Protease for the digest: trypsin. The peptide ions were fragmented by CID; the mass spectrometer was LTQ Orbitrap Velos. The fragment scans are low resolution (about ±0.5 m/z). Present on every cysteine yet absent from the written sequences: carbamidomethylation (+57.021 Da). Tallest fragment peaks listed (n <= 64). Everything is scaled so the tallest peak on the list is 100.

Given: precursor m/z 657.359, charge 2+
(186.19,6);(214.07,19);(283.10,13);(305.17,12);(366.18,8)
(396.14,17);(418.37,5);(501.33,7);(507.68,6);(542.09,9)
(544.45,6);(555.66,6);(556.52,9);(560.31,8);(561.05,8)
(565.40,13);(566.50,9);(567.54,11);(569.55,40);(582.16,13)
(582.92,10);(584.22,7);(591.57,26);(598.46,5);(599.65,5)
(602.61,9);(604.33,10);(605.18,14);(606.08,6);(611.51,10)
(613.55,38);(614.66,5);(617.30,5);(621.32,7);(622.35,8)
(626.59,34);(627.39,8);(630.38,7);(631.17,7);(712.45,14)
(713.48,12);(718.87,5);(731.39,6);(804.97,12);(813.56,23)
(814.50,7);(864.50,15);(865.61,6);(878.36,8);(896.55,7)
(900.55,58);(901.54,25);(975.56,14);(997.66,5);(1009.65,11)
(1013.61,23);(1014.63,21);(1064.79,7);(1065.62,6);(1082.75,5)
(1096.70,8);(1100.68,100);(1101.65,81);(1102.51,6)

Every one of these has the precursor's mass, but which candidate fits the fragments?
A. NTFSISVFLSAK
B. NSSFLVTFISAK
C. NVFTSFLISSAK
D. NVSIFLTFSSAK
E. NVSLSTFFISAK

Select E (NVSLSTFFISAK).

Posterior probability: 99%
Peak labels: 186.19 a(2); 214.07 b(2); 283.10 b(3)-H2O; 305.17 y(3); 418.37 y(4); 501.33 b(5); 565.40 y(5); 591.57 y(11)-H2O++; 712.45 y(6); 731.39 b(7)-H2O; 813.56 y(7); 814.50 y(7) iso1; 896.55 b(8); 900.55 y(8); 901.54 y(8) iso1; 1009.65 b(9); 1013.61 y(9); 1082.75 y(10)-H2O; 1096.70 b(10); 1100.68 y(10); 1101.65 y(10) iso1